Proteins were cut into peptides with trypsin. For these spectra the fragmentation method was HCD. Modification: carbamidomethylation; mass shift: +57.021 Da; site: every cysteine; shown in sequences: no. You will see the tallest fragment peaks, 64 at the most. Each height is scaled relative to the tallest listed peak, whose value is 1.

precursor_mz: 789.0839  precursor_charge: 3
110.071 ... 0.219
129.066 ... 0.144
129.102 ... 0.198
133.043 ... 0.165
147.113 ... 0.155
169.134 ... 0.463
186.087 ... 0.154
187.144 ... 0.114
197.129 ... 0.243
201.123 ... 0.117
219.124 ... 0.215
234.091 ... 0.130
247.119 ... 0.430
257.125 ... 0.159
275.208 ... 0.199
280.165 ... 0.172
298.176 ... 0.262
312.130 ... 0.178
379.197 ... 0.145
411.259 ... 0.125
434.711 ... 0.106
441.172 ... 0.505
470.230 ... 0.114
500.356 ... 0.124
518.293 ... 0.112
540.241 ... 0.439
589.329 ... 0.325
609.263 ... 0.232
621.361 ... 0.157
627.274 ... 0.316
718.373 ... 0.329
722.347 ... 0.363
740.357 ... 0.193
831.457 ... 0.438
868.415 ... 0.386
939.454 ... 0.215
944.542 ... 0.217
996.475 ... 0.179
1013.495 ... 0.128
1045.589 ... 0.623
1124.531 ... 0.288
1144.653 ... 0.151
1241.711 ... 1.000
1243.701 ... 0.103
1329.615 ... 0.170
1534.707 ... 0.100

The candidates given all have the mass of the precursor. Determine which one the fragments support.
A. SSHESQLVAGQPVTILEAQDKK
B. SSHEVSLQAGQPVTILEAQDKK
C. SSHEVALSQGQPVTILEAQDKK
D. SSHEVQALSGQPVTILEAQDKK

(B)
Matched fragment ions of the b and y series: 19 for A, 22 for B, 18 for C and 18 for D.

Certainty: secure, 99%
Fragment assignments: 110.071 -> immonium H, 129.066 -> int. AG, 129.102 -> y1-H2O, 147.113 -> y1, 169.134 -> int. PV-CO, 186.087 -> int. GQ, 197.129 -> int. PV, 201.123 -> int. SL, 257.125 -> int. QAG, 275.208 -> y2, 280.165 -> int. PVT-H2O, 298.176 -> int. PVT, 312.130 -> b3, 411.259 -> int. PVTI, 434.711 -> b8(2+), 441.172 -> b4, 470.230 -> b9(2+), 518.293 -> y4, 540.241 -> b5, 589.329 -> y5, 609.263 -> b6-H2O, 621.361 -> y11(2+), 627.274 -> b6, 718.373 -> y6, 722.347 -> b7-H2O, 740.357 -> b7, 831.457 -> y7, 868.415 -> b8, 939.454 -> b9, 944.542 -> y8, 996.475 -> b10, 1045.589 -> y9, 1124.531 -> b11, 1144.653 -> y10, 1241.711 -> y11